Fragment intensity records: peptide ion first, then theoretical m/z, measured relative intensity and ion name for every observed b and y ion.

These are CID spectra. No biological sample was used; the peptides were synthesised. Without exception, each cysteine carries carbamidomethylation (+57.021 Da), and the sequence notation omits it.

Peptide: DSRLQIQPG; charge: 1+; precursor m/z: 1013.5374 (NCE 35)
mass=301.151, height=0.002 y3; mass=359.167, height=0.011 b3;
mass=414.235, height=0.002 y4; mass=472.251, height=0.008 b4;
mass=542.293, height=0.002 y5; mass=600.310, height=0.021 b5;
mass=655.377, height=0.002 y6; mass=713.394, height=0.027 b6;
mass=811.478, height=0.019 y7; mass=841.453, height=0.091 b7;
mass=898.510, height=1.000 y8; mass=938.505, height=0.041 b8

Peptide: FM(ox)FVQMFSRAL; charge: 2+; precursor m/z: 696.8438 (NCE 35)
mass=203.139, height=0.004 y2; mass=295.111, height=0.083 b2;
mass=297.174, height=0.003 y5 2+; mass=359.240, height=0.051 y3;
mass=442.180, height=0.102 b3; mass=446.272, height=0.128 y4;
mass=476.258, height=0.021 y8 2+; mass=541.248, height=0.135 b4;
mass=549.792, height=0.053 y9 2+; mass=593.341, height=0.208 y5;
mass=595.778, height=0.709 b9 2+; mass=623.310, height=0.062 y10 2+;
mass=631.296, height=1.000 b10 2+; mass=669.307, height=0.280 b5;
mass=724.381, height=0.165 y6; mass=800.347, height=0.071 b6;
mass=852.440, height=0.271 y7; mass=947.415, height=0.095 b7;
mass=951.508, height=0.098 y8; mass=1034.447, height=0.038 b8;
mass=1098.576, height=0.250 y9; mass=1190.549, height=0.034 b9;
mass=1245.612, height=0.008 y10; mass=1261.586, height=0.015 b10

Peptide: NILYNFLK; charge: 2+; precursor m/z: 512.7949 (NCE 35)
mass=147.113, height=0.002 y1; mass=228.134, height=0.233 b2;
mass=260.197, height=0.005 y2; mass=261.158, height=0.001 y4 2+;
mass=341.218, height=0.114 b3; mass=399.231, height=0.007 y6 2+;
mass=407.265, height=0.007 y3; mass=455.773, height=0.022 y7 2+;
mass=504.282, height=0.106 b4; mass=521.308, height=0.028 y4;
mass=618.325, height=0.004 b5; mass=684.372, height=0.263 y5;
mass=765.393, height=0.006 b6; mass=797.456, height=1.000 y6;
mass=878.477, height=0.013 b7; mass=910.540, height=0.002 y7

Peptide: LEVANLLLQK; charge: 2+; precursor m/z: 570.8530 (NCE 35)
mass=243.134, height=0.465 b2; mass=275.171, height=0.061 y2;
mass=342.202, height=0.128 b3; mass=388.255, height=0.275 y3;
mass=400.255, height=0.002 y7 2+; mass=413.239, height=0.084 b4;
mass=449.790, height=0.089 y8 2+; mass=501.340, height=0.312 y4;
mass=514.311, height=0.051 y9 2+; mass=527.282, height=0.134 b5;
mass=614.424, height=0.107 y5; mass=640.366, height=0.115 b6;
mass=728.466, height=0.317 y6; mass=753.451, height=0.111 b7;
mass=799.504, height=0.470 y7; mass=866.535, height=0.053 b8;
mass=898.572, height=1.000 y8; mass=994.593, height=0.165 b9;
mass=1027.615, height=0.032 y9

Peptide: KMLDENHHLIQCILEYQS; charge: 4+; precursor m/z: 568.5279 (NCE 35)
mass=187.117, height=0.007 b3 2+; mass=234.108, height=0.025 y2;
mass=260.143, height=0.004 b2; mass=290.138, height=0.011 b7 3+;
mass=309.152, height=0.004 b5 2+; mass=366.173, height=0.010 b6 2+;
mass=373.227, height=0.017 b3; mass=373.519, height=0.017 b9 3+;
mass=397.172, height=0.043 y3; mass=411.213, height=0.028 b10 3+;
mass=434.703, height=0.017 b7 2+; mass=453.899, height=0.094 b11 3+;
mass=488.254, height=0.057 b4; mass=503.232, height=0.111 b8 2+;
mass=507.243, height=0.557 b12 3+; mass=526.214, height=0.077 y4;
mass=544.938, height=0.797 b13 3+; mass=552.272, height=0.114 y13 3+;
mass=559.774, height=0.710 b9 2+; mass=595.286, height=0.014 y14 3+;
mass=616.316, height=0.177 b10 2+; mass=617.296, height=0.085 b5;
mass=639.298, height=0.128 y5; mass=680.346, height=1.000 b11 2+;
mass=702.353, height=0.021 y11 2+; mass=715.003, height=0.121 y17 3+;
mass=731.339, height=0.033 b6; mass=752.383, height=0.095 y6;
mass=760.361, height=0.409 b12 2+; mass=816.903, height=0.290 b13 2+;
mass=868.398, height=0.008 b7; mass=873.445, height=0.084 b14 2+;
mass=892.425, height=0.010 y14 2+; mass=912.413, height=0.012 y7;
mass=937.966, height=0.292 b15 2+; mass=1005.457, height=0.007 b8;
mass=1006.481, height=0.006 y16 2+; mass=1019.498, height=0.029 b16 2+;
mass=1040.472, height=0.007 y8; mass=1083.527, height=0.001 b17 2+;
mass=1118.541, height=0.001 b9; mass=1153.556, height=0.001 y9;
mass=1231.625, height=0.002 b10; mass=1359.684, height=0.001 b11